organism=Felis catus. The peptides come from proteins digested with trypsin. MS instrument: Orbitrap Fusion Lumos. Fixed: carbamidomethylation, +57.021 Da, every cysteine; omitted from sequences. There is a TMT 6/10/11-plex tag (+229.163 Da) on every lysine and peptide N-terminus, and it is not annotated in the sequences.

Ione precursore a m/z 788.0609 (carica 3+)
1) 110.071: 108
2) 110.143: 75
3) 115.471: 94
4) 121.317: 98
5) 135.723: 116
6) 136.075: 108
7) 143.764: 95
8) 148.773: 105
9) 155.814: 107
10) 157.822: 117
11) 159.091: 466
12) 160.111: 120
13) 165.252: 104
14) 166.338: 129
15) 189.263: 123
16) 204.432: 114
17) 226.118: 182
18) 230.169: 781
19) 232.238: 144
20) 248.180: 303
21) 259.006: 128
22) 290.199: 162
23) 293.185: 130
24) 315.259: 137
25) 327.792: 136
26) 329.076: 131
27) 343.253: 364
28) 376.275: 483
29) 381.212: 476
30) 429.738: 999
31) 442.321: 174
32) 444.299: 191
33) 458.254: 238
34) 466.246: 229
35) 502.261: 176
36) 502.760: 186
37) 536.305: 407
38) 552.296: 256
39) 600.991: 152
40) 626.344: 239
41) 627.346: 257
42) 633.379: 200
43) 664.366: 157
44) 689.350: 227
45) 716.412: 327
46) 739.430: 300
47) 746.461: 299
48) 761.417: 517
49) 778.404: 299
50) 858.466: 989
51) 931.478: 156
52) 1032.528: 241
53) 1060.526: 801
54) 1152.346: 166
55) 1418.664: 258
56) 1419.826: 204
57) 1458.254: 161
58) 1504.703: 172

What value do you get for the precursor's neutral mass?
Take the m/z, subtract 1.00728, multiply what remains by 3, and you get 2361.161 Da.

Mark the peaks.
y1 +K at 376.275, y2 +C at 536.305, y3 +Q at 664.366, y4 +P at 761.417, y4^2+ at 381.212, y5 +P at 858.466, y5^2+ at 429.738, b1 +L at 343.253, b2 +V at 442.321, b7 at 931.478, b8 +E at 1060.526, b12 at 1504.703, a1 at 315.259, a8 at 1032.528, internal PQ at 226.118, immonium W at 159.091, tag ion at 230.169

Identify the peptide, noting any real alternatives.
LVCTGNGEWSGNPPQCK - very strong, 99%

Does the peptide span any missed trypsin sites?
The peptide contains none.

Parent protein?
Sushi domain-containing protein (LOC102899273, A0ABI7W8L8), residues 216 to 232.

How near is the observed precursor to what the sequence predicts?
Calculation gives m/z 788.0610, hence an error of -0.1 ppm.